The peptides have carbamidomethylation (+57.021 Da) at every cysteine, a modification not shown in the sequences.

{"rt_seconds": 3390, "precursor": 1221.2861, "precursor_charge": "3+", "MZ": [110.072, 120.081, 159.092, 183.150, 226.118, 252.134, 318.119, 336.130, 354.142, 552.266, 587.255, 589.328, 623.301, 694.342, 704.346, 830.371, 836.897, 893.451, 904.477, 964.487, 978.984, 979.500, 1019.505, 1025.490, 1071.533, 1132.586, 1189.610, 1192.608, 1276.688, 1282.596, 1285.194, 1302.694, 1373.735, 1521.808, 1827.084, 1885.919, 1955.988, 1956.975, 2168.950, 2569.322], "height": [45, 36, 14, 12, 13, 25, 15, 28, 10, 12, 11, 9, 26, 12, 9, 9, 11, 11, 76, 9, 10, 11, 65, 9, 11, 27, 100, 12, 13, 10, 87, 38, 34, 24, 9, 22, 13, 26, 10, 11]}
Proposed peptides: {"LLNYAGEVPREEEDGLVAWFALGIDPIAAEEFK": "90%"}
Modifications: none
Theoretical neutral mass: 3660.8352 Da
Matched intensity: 54%
Bonds covered: 12 of 32
Protein match: NAD-capped RNA hydrolase NUDT12 (NUDT12, Q9BQG2)
Location: 209-241
Organism: Homo sapiens
Stretches of unproven order: L1-G15, L16-A18, P26-I27, E30-K33
Peak labels:
120.081: imm(F)
159.092: imm(W)
552.266: y4
623.301: y5
694.342: y6
836.897: b15++
904.477: y8
1019.505: y9
1071.533: b19++
1132.586: y10
1189.610: y11
1302.694: y12
1373.735: y13
1955.988: b18
1956.975: b18 13C

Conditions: Biological source: Homo sapiens. The proteins underwent trypsin digestion. Acquired with HCD fragmentation.